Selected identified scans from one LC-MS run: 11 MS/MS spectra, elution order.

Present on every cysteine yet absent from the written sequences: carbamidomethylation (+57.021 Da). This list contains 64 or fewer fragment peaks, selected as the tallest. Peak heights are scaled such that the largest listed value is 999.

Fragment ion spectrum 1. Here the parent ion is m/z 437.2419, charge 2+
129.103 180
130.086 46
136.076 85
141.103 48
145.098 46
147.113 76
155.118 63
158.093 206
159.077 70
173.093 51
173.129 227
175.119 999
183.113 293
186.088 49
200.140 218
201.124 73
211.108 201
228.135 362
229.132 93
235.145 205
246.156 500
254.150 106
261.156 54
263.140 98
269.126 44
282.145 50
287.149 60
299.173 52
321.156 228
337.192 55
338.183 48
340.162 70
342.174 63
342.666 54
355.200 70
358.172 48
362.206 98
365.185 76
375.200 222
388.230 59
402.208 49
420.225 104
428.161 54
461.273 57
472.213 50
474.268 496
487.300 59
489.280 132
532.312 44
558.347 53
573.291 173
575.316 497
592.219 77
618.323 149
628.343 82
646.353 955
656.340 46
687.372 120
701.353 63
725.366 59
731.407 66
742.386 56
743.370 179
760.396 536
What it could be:
1) LNATVEAR	0.99
Modified residues: none
Precursor error: -2.7 ppm
Matched peaks:
int. AT-CO	145.098
y1-NH3	158.093
int. AT	173.093
int. TV-CO	173.129
y1	175.119
int. TV-H2O	183.113
int. NA	186.088
a2	200.140
int. TV	201.124
b2-NH3	211.108
b2	228.135
y2-NH3	229.132
y2	246.156
b3-NH3	282.145
b3	299.173
y3-NH3	358.172
y3	375.200
y4	474.268
y5	575.316
y6-H2O	628.343
y6	646.353
y7-H2O	742.386
y7-NH3	743.370
y7	760.396

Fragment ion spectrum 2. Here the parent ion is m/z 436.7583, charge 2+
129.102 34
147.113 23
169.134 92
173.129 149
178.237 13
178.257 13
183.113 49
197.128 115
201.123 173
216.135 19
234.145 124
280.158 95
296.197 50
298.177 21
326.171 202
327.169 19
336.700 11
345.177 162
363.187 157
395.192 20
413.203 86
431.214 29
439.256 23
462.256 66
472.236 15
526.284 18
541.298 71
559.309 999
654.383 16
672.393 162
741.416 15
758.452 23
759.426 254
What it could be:
1) ISIPVESK	0.99
Modified residues: none
Precursor error: +0.6 ppm
Matched peaks:
y1-H2O	129.102
y1	147.113
int. PV-CO	169.134
a2	173.129
b2-H2O	183.113
int. PV	197.128
b2	201.123
y2-H2O	216.135
y2	234.145
y5(2+)	280.158
b3-H2O	296.197
int. SIP	298.177
int. PVE	326.171
y6(2+)	336.700
y3-H2O	345.177
y3	363.187
int. PVES	413.203
int. IPVE	439.256
y4	462.256
y5-H2O	541.298
y5	559.309
y6-H2O	654.383
y6	672.393
y7-H2O	741.416
y7	759.426

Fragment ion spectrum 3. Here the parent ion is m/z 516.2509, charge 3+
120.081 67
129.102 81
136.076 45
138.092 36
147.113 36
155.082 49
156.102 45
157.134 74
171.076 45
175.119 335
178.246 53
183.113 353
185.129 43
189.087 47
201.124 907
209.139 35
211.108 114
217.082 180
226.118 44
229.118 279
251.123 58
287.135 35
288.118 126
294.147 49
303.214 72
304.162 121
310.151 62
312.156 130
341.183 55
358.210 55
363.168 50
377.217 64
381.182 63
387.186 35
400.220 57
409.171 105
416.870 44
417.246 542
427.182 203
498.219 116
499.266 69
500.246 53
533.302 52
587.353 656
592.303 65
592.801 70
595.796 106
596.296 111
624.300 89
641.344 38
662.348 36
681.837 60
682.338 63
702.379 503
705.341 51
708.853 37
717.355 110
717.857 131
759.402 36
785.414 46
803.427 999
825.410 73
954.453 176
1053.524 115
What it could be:
1) VEAPGMEKPQWM[+15.9949]K	0.90
Modified residues: oxidation on M12
Precursor error: -0.7 ppm
Matched peaks:
y1-H2O	129.102
y1	147.113
a2	201.124
b2-H2O	211.108
b2	229.118
y2	294.147
y10-CH4SO(2+)	592.303
y10-CH4SO(2+)+i	592.801
y10(2+)	624.300
y5-CH4SO	641.344
y5	705.341

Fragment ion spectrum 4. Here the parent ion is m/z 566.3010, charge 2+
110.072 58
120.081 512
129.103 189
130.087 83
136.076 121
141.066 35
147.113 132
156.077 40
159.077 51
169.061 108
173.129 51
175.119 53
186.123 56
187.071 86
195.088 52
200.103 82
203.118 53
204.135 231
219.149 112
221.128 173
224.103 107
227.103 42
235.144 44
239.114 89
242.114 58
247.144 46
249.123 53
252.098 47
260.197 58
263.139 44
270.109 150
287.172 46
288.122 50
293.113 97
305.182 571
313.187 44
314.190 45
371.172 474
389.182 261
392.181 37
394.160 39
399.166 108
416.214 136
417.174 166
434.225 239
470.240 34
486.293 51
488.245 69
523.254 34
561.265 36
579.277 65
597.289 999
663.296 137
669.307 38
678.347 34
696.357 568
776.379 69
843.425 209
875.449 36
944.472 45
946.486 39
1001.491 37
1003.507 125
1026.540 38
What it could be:
1) KGAVLPEMMR	0.90
Modified residues: none
Precursor error: -5.8 ppm
Matched peaks:
y1	175.119
b2	186.123
b9-H2O(2+)	470.240
y5	663.296
y6	776.379
y7	875.449
y8	946.486
y9	1003.507
Further peaks fit a co-eluting peptide: EGTFVYETGK (2+), giving y1 147.113, b2 187.071, y2 204.135, y3 305.182, y4 434.225, y5 597.289, y6 696.357, y7 843.425, y8 944.472, y9 1001.491

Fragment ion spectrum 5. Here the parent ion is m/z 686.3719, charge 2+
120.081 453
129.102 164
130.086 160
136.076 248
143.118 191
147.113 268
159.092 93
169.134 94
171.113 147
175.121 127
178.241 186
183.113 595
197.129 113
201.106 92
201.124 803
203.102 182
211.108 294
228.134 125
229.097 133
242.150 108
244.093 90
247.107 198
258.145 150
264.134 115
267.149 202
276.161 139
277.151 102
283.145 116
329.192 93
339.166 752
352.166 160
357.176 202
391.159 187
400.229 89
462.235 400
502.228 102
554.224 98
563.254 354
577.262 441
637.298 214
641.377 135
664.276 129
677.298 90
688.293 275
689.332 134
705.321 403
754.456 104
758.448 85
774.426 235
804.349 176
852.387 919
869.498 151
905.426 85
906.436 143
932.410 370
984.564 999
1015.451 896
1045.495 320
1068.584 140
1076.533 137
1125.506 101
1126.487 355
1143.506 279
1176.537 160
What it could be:
1) TTGQPISAALAWR	0.90
Modified residues: none
Precursor error: -1.0 ppm
Matched peaks:
imm W	159.092
y1	175.121
b2	203.102
y7	774.426
y8-H2O	869.498
y9	984.564
Further peaks fit a co-eluting peptide: EVQYFQDWEK (2+), giving y1 147.113, b3 357.176, y3 462.235, y4 577.262, y5 705.321, y6 852.387, y7 1015.451, y8 1143.506

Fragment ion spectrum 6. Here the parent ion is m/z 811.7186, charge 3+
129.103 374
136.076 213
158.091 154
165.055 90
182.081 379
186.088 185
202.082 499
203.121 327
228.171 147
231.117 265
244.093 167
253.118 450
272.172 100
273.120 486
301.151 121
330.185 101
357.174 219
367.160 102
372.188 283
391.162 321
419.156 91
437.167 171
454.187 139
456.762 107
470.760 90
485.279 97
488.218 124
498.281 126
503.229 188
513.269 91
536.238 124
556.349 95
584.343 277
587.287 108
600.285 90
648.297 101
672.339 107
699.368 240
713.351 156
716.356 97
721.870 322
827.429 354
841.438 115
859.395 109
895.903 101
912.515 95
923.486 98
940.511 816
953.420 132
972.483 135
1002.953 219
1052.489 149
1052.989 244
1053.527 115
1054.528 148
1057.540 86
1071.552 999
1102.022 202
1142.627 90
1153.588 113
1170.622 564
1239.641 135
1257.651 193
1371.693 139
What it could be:
1) MVVVVDDEDRENEGDLVMAAAR	0.90
Modified residues: none
Precursor error: +1.1 ppm
Matched peaks:
y1-NH3	158.091
a2	203.121
b2	231.117
b3	330.185
y13(2+)	716.356
y16(2+)	895.903
y17(2+)	953.420
y18(2+)	1002.953
y19(2+)	1052.489
y19(2+)+i	1052.989
y20(2+)	1102.022
Further peaks fit a co-eluting peptide: VKENIDQLMVSNAY (2+), giving y1 182.081, b2 228.171, y2 253.118, y3 367.160, b5 584.343, b6 699.368, b7 827.429, b8 940.511, b9 1071.552, b10 1170.622, b11 1257.651, b12 1371.693

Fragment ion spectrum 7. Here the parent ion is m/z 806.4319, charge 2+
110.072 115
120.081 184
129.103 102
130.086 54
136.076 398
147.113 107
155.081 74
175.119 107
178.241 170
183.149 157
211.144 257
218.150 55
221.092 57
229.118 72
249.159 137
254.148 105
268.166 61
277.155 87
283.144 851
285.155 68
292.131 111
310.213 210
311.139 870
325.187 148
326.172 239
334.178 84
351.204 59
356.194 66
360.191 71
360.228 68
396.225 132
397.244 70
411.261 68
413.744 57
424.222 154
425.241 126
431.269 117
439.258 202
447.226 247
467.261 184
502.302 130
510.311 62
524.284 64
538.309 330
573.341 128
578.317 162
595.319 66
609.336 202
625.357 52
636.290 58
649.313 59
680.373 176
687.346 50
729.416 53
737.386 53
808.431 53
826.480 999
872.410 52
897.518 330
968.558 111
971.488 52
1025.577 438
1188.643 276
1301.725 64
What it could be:
1) FYLYGAAPGVAAAAAAK	0.99
Modified residues: none
Precursor error: +2.2 ppm
Matched peaks:
imm F	120.081
y1-H2O	129.103
y1-NH3	130.086
imm Y	136.076
y1	147.113
int. PG	155.081
y2	218.150
int. YG	221.092
int. YL-CO	249.159
int. PGV	254.148
int. YL	277.155
a2	283.144
int. AAAA	285.155
int. YGA	292.131
b2	311.139
int. APGV	325.187
int. LYG	334.178
y4	360.228
a3	396.225
y10(2+)	413.744
b3	424.222
y5	431.269
int. PGVAAA	467.261
y6	502.302
y7	573.341
y9	729.416
y10	826.480
y11	897.518
y12	968.558
y13	1025.577
y14	1188.643
y15	1301.725

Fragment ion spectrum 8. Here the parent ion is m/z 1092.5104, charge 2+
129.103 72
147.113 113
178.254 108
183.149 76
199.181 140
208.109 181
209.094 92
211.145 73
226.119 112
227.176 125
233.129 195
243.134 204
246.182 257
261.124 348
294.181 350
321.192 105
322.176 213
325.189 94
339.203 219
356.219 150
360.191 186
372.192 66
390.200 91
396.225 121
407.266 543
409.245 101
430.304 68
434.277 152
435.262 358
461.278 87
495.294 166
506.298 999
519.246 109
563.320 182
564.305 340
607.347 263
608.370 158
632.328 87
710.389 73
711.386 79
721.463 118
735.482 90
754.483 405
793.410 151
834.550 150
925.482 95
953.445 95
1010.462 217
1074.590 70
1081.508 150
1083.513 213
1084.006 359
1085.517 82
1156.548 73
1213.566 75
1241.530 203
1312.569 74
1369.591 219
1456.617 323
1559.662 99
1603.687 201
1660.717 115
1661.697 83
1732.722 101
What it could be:
1) QPLLEFSGACAGCGETPYVK	0.99
Modified residues: only the fixed ones
Precursor error: +1.6 ppm
Matched peaks:
y1-H2O	129.103
y1	147.113
int. PL-CO	183.149
int. LL-CO	199.181
b2-H2O	208.109
b2-NH3	209.094
int. PL	211.145
b2	226.119
int. LL	227.176
int. PY-CO	233.129
int. LE	243.134
y2	246.182
int. PY	261.124
b3-H2O	321.192
b3-NH3	322.176
b3	339.203
int. LLE	356.219
int. PYV	360.191
int. LEF-H2O	372.192
int. LEF	390.200
y3	409.245
b4-H2O	434.277
b4-NH3	435.262
y4	506.298
b5-H2O	563.320
b5-NH3	564.305
y5	607.347
b6-H2O	710.389
y7	793.410
b9-H2O	925.482
y8	953.445
y9	1010.462
y10	1081.508
precursor-H2O(2+)	1083.513
precursor-NH3(2+)	1084.006
b10-H2O	1085.517
b11-H2O	1156.548
b12-H2O	1213.566
y11	1241.530
y12	1312.569
y13	1369.591
y14	1456.617
b15-H2O	1559.662
y15	1603.687
b16-H2O	1660.717
b16-NH3	1661.697
y16	1732.722

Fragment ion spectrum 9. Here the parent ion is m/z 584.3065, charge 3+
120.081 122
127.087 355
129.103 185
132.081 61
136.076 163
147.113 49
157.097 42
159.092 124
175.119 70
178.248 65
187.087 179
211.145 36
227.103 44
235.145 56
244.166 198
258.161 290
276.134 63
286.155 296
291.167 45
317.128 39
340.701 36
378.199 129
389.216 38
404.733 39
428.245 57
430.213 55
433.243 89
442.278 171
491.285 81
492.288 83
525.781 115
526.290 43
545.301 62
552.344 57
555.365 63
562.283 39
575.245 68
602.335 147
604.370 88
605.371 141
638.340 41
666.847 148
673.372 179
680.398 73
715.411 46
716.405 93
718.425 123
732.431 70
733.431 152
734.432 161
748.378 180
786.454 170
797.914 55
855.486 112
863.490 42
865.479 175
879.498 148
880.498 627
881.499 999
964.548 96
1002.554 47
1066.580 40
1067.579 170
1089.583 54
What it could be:
1) GVVYGWSFHYIPIGR	0.99
Modified residues: none
Precursor error: -0.8 ppm
Matched peaks:
imm F	120.081
a2	129.103
imm Y	136.076
b2	157.097
imm W	159.092
y1	175.119
y7(2+)	428.245
y4	442.278
y9(2+)	545.301
y5	555.365
y10(2+)	638.340
y11(2+)	666.847
y6	718.425
y12(2+)	748.378
y13(2+)	797.914
y7	855.486
y8	1002.554
y9	1089.583
Further peaks fit a co-eluting peptide: VWFQLLSGSK (2+), giving y1 147.113, b2 286.155, y3 291.167, y4 378.199, y5 491.285, y6 604.370, y7 732.431, y8 879.498

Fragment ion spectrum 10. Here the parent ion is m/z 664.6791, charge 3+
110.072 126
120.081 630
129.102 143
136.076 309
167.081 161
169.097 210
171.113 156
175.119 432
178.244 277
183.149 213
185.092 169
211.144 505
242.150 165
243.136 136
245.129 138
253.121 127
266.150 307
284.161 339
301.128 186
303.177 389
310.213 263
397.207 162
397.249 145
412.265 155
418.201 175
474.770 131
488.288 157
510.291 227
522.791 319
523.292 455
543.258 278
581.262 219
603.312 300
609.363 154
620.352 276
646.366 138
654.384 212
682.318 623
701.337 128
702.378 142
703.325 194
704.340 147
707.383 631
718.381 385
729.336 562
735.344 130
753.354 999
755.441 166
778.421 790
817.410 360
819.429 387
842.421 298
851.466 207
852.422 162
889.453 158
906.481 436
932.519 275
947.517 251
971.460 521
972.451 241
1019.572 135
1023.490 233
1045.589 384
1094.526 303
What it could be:
1) AAFPAVELVAGNVATYDGAR	0.90
Modified residues: none
Precursor error: +2.1 ppm
Matched peaks:
imm F	120.081
imm Y	136.076
y1	175.119
y3	303.177
int. PAVE	397.207
y4	418.201
int. PAVEL	510.291
int. PAVELV	609.363
y6	682.318
y7-H2O	735.344
y7	753.354
y8	852.422
y10	1023.490
y11	1094.526
Further peaks fit a co-eluting peptide: HYIEWIELQASGQFLR (3+), giving b2 301.128, b4 543.258, y5 620.352, y6 707.383, b5 729.336, y7 778.421, b6 842.421, y8 906.481, b7 971.460

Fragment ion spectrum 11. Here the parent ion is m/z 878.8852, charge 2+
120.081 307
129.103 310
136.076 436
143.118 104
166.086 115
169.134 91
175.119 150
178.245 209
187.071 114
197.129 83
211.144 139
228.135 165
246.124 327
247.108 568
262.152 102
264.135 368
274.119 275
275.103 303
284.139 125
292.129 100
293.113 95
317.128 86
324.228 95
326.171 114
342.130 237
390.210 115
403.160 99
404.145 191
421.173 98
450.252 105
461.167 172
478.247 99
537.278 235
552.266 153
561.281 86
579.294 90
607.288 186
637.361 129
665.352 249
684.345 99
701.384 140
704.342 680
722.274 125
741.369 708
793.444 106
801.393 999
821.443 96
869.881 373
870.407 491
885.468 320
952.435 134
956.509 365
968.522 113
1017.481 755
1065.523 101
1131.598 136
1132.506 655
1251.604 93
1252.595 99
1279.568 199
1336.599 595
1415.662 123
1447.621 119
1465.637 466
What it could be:
1) QYEGFDFEGFFQSR	0.99
Modified residues: none
Precursor error: +1.7 ppm
Matched peaks:
imm F	120.081
imm Y	136.076
y1	175.119
int. EG	187.071
y2	262.152
a2	264.135
b2-H2O	274.119
b2-NH3	275.103
b2	292.129
int. YE	293.113
y3	390.210
b3-H2O	403.160
b3-NH3	404.145
b3	421.173
b4-NH3	461.167
y4	537.278
y5	684.345
b6-H2O	722.274
y6	741.369
precursor-H2O(2+)	869.881
y7	870.407
y8	1017.481
y9	1132.506
y10	1279.568
y11	1336.599
y12-H2O	1447.621
y12	1465.637
Further peaks fit a co-eluting peptide: NMAVKPVLDYIINYLPSPVEATGK (3+), giving b3 317.128, y7 701.384, y9 885.468, b9 968.522

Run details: This one is from Moorella thermoacetica ATCC 39073. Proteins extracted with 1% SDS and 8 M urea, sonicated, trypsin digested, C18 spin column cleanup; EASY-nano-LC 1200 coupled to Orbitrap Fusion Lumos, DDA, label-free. The sample: strain: ATCC 39073. The sample was digested using trypsin. Mass spectrometer Orbitrap Fusion Lumos, fragmentation HCD.